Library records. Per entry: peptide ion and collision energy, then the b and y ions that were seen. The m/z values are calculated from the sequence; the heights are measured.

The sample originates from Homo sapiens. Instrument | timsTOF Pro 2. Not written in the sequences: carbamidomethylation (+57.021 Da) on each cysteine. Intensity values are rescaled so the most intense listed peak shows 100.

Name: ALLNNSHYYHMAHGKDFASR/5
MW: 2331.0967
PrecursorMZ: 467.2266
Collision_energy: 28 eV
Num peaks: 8
459.233 43 y8^2
480.257 59 y4
595.283 50 y5
780.400 75 y7
791.865 91 y13^2
860.394 100 y14^2
917.459 43 y8
988.496 46 y9

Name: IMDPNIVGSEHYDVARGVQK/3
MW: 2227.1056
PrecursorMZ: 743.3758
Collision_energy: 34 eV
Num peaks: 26
245.132 63 b2
360.159 58 b3
379.238 38 y7^2
431.261 47 y4
518.283 60 y9^2
571.254 44 b5
587.362 29 y5
658.399 10 y6
684.339 39 b6
694.849 25 y12^2
723.360 41 y13^2
757.468 9 y7
772.894 65 y14^2
783.407 22 b7
829.436 10 y15^2
872.495 37 y8
886.458 81 y16^2
927.460 23 b9
934.984 100 y17^2
992.498 89 y18^2
1035.558 54 y9
1041.507 35 b19^2
1058.018 37 y19^2
1172.617 9 y10
1301.660 19 y11
1445.713 10 y13

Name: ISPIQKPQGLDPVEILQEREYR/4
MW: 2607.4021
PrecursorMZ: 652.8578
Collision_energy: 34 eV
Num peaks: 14
338.182 49 y2
411.260 32 b4
467.225 25 y3
553.801 30 y8^2
618.323 46 y9^2
623.326 25 y4
667.857 11 y10^2
716.383 67 y11^2
752.369 33 y5
773.897 76 y12^2
922.979 36 y15^2
971.505 100 y16^2
1035.553 31 y17^2
1099.582 61 y18^2

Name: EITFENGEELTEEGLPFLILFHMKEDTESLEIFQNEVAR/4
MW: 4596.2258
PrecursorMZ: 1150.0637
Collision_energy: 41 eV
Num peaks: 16
243.134 26 b2
345.224 100 y3
474.267 49 y4
588.310 13 y5
620.293 29 b5
716.369 14 y6
734.336 54 b6
863.437 66 y7
976.521 11 y8
1105.564 46 y9
1162.055 55 y19^2
1162.526 26 b10
1263.574 34 b11
1305.680 41 y11
1453.741 46 y24^2
1538.794 11 y26^2

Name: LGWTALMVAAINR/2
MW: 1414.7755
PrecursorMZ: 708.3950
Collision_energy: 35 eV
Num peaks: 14
289.162 52 y2
357.192 12 b3
402.246 26 y3
458.240 25 b4
473.283 23 y4
529.277 10 b5
544.320 51 y5
642.361 24 b6
643.389 46 y6
773.401 43 b7
774.429 100 y7
887.513 66 y8
958.550 41 y9
1059.598 38 y10

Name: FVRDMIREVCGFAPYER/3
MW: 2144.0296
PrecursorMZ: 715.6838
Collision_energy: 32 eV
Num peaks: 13
247.144 38 b2
282.642 61 y4^2
459.753 51 b7^2
467.225 32 y3
500.221 100 y8^2
518.272 64 b4
564.278 26 y4
762.397 12 b6
791.387 37 b13^2
814.390 23 y13^2
871.903 43 y14^2
985.966 48 b16^2
1098.504 39 y9

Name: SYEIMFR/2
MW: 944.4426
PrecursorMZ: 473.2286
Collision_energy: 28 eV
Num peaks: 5
251.103 28 b2
322.187 31 y2
453.228 15 y3
566.312 100 y4
695.354 47 y5

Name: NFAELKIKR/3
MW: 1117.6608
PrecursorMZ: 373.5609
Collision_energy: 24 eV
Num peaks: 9
303.214 26 y2
329.242 59 y5^2
393.763 26 y6^2
416.298 100 y3
429.282 12 y7^2
502.816 33 y8^2
544.393 35 y4
657.477 62 y5
786.520 21 y6

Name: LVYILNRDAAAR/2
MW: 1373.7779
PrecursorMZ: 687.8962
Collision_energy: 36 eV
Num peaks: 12
317.193 41 y3
376.223 100 b3
388.230 67 y4
503.257 53 y5
773.401 23 y7
872.535 28 b7
886.485 60 y8
987.562 23 b8
1058.599 40 b9
1129.636 27 b10
1162.633 38 y10
1200.674 11 b11

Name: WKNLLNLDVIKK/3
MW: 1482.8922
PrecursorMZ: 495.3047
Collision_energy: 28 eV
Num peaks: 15
275.208 55 y2
358.239 40 y6^2
388.292 16 y3
415.261 76 y7^2
429.224 79 b3
487.360 90 y4
542.309 36 b4
585.366 34 y10^2
602.387 100 y5
715.471 90 y6
769.436 36 b6
829.514 81 y7
942.598 15 y8
1055.682 15 y9
1169.725 85 y10

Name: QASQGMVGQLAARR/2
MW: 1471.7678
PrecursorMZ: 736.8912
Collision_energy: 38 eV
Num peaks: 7
402.257 83 y3
586.378 87 y5
759.345 79 b8
870.527 55 y8
1186.647 23 y11
1273.679 51 y12
1298.663 100 b13

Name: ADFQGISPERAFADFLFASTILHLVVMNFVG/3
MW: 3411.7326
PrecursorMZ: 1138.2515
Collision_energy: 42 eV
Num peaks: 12
322.176 66 y3
436.219 85 y4
519.220 55 b5
567.260 32 y5
666.328 63 y6
992.484 21 b18^2
1324.679 100 b24^2
1374.213 16 b25^2
1423.747 47 b26^2
1489.268 34 b27^2
1546.289 18 b28^2
1619.823 37 b29^2